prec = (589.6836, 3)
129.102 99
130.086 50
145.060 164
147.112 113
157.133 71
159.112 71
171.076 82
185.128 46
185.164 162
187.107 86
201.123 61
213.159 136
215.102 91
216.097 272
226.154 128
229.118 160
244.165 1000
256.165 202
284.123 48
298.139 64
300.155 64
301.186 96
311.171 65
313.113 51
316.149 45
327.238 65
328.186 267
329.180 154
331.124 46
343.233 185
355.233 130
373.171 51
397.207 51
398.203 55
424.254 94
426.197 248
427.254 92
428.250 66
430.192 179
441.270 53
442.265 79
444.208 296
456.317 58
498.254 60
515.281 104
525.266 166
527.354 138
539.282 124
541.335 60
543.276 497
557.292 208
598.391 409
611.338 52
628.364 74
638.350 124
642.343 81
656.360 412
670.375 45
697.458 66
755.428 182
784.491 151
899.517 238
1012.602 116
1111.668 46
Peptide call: SGAIDVIVIDSVAALVPK
How sure: high, 90%
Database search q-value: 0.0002
Measured neutral mass: 1766.029 Da
Order not fixed by the main ion series: S1-G2
Fragment assignments: 129.102 y1-H2O+, 130.086 y1-NH3+, 145.060 b2+, 147.112 y1+, 157.133 int(AI-CO), 159.112 int(SV-CO), 185.128 int(AI), 185.164 int(VI-CO), 187.107 int(SV), 201.123 int(ID-CO), 213.159 int(VI), 215.102 int(DV), 216.097 b3+, 226.154 y2-H2O+, 229.118 int(ID), 244.165 y2+, 256.165 int(AAL), 298.139 int(IDS-H2O), 300.155 int(AID), 301.186 a4+, 311.171 b4-H2O+, 316.149 int(IDS), 328.186 int(IDV), 329.180 b4+, 343.233 y3+, 355.233 int(VAAL), 373.171 int(DSVA), 426.197 b5-H2O+, 427.254 int(DVIV), 441.270 int(IDVI), 444.208 b5+, 456.317 y4+, 515.281 a6+, 525.266 b6-H2O+, 527.354 y5+, 543.276 b6+, 598.391 y6+, 628.364 a7+, 638.350 b7-H2O+, 656.360 b7+, 697.458 y7+, 755.428 b8+, 784.491 y8+, 899.517 y9+, 1012.602 y10+, 1111.668 y11+

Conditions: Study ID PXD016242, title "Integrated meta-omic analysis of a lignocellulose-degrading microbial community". The sample: organism: SEM1b microbial consortium (Ruminiclostridium thermocellum, Coprothermobacter proteolyticus, Methanothermobacter thermautotrophicus and others); material: cells from culture; medium: spruce cellulose medium; time: 18 h. Cleavage enzyme: trypsin. How were the spectra acquired? On Q Exactive, using HCD.